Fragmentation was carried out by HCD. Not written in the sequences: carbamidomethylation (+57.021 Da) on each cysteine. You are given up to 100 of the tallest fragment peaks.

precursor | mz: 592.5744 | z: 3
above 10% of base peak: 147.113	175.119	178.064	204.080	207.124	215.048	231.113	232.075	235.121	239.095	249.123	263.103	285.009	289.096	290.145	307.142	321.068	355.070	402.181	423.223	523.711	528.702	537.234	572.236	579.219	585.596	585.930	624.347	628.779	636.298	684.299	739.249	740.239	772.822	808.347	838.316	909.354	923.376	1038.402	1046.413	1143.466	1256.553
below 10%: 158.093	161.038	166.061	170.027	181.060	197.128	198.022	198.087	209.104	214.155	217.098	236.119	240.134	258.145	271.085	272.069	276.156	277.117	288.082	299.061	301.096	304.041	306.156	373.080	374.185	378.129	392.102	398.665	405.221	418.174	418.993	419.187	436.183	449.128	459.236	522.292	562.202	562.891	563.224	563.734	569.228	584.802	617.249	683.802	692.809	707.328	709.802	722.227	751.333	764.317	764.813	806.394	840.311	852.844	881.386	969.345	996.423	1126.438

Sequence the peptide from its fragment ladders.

Precursor at m/z 592.5744 and 3+, hence neutral mass 1774.701 Da.

Take water plus a proton (19.018) as the start and read the y series from the C-terminus:
y1 175.119: +156.101 = R
y2 290.145: +115.026 = D
y3 419.187: +129.042 = E
y4 579.219: +160.032 = C(+57.02)
y5 739.249: +160.030 = C(+57.02)
y6 838.316: +99.067 = V
y7 909.354: +71.038 = A
y8 1046.413: +137.059 = H
y9 1143.466: +97.053 = P
y10 1256.553: +113.087 = L/I
Last y ion to MH+: 519.16 = a gap that this step does not resolve

b series, read from the N-terminus, starting from a proton (1.007):
b2 232.075: +231.068 = a gap that fits A + C(+57.02) (order open)
b3 392.102: +160.027 = C(+57.02)

Given the precursor mass, the b ion at 392.102 and the y ion at 1256.553 break bonds that are 128.06 apart: Q

From these steps alone: <231.068>CQLPHAVCCEDR. I and L are not distinguished.

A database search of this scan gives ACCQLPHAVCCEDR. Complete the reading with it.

AC(cam) accounts for the 231.068 gap (calc. 231.068).
Total: 1774.701 Da calculated, 1774.701 Da from the precursor.

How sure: 99%
Annotation:
* 1143.466 = y9
* 909.354 = y7
* 289.096 = int. CQ
* 572.236 = y9++
* 838.316 = y6
* 523.711 = y8++
* 739.249 = y5
* 232.075 = b2
* 175.119 = y1
* 1046.413 = y8
* 772.822 = y12++
* 204.080 = a2
* 684.299 = y11-NH3++
* 402.181 = int. CQL
* 290.145 = y2
* 628.779 = y10++
* 321.068 = int. CC
* 579.219 = y4
* 1256.553 = y10
* 449.128 = int. CCQ
* 764.813 = y12-NH3++ iso1
* 306.156 = int. PHA
* 764.317 = y12-NH3++
* 209.104 = int. HA
* 683.802 = y11-H2O++
* 692.809 = y11++
* 392.102 = b3
* 405.221 = int. PHAV
* 1126.438 = y9-NH3
* 158.093 = y1-NH3
* 419.187 = y3
* 722.227 = y5-NH3
* 852.844 = y13++